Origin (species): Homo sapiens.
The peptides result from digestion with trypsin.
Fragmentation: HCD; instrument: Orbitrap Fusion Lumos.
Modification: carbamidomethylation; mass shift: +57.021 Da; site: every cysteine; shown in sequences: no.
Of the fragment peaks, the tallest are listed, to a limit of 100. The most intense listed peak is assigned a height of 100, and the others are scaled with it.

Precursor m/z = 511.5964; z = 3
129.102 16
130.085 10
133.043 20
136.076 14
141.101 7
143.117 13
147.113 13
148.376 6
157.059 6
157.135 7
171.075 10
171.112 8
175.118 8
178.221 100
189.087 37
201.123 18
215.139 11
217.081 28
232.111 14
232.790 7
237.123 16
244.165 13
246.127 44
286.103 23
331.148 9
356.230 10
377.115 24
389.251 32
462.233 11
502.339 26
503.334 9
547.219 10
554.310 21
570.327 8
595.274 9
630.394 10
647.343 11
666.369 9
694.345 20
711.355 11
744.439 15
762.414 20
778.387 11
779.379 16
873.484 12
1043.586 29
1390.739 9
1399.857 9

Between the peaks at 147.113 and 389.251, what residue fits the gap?
The observed gap, 242.138, agrees with the residue mass of lysine (K) with a diglycine remnant of ubiquitin, 242.138.

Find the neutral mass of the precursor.
That works out to 1531.767 Da: (m/z − 1.00728) × 3.

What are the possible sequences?
SECIGLENQIK(gg)K (very high)

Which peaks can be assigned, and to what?
  147.113 y1
  389.251 y2
  502.339 y3
  630.394 y4
  744.439 y5
  873.484 y6
  1043.586 y8
  217.081 b2
  377.115 b3
  547.219 b5
  129.102 y1-H2O
  130.085 y1-NH3
  570.327 y9-NH3(2+)
  189.087 a2
  133.043 imm. C(cam)

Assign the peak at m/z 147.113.
The peak at m/z 147.113 is assigned to y1, which represents the last residue (K), charge 1+.

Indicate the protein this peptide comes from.
HAUS augmin-like complex subunit 6 (HAUS6, Q7Z4H7), residues 206 to 217.

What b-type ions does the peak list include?
b2, b3 and b5.